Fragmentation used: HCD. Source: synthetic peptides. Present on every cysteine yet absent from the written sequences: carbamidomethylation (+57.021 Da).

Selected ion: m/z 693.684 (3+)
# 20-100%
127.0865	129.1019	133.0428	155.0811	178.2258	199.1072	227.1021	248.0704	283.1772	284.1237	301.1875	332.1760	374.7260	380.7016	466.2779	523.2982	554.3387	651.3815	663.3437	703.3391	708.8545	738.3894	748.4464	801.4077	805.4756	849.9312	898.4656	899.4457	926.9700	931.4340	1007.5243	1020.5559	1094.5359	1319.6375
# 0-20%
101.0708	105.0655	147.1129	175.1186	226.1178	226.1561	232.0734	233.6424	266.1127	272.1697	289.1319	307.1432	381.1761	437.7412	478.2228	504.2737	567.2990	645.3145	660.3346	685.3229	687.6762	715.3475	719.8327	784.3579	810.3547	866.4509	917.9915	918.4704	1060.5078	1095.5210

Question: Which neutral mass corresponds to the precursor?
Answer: From (m/z − 1.00728) × 3 we get 2078.030 Da.

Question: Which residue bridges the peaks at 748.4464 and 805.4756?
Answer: The distance between the peaks is 57.0292, which fits the residue mass of glycine (G), 57.0215.

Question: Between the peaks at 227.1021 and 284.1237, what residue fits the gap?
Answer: Taking the difference yields 57.0216, in agreement with glycine (G), residue mass 57.0215.

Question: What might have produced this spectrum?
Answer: PEGPPPQGGNQSQGPPPRPGK - secure

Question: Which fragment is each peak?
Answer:
- y8, 805.4756
- y17^2, 849.9312
- a2, 199.1072
- y6, 651.3815
- y1-H2O, 129.1019
- b2, 227.1021
- y19^2, 926.9700
- internal GP, 155.0811
- b3, 284.1237
- y7, 748.4464
- y3, 301.1875
- y18^2, 898.4656
- internal GP-CO, 127.0865
- y7^2, 374.7260
- y10, 1020.5559
- b7, 703.3391
- b10, 931.4340
- y3-H2O, 283.1772
- y5, 554.3387
- y16^2, 801.4077
- Q immonium, 101.0708
- b4, 381.1761
- y1, 147.1129
- precursor-H2O^3, 687.6762
- y13^2, 660.3346
- internal PQ, 226.1178
- b5, 478.2228
- y19-NH3^2, 918.4704
- b7-H2O, 685.3229
- b3-H2O, 266.1127

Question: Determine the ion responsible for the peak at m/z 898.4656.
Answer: m/z 898.4656 represents y18^2, namely the last 18 residues (PPPQGGNQSQGPPPRPGK), charge 2+.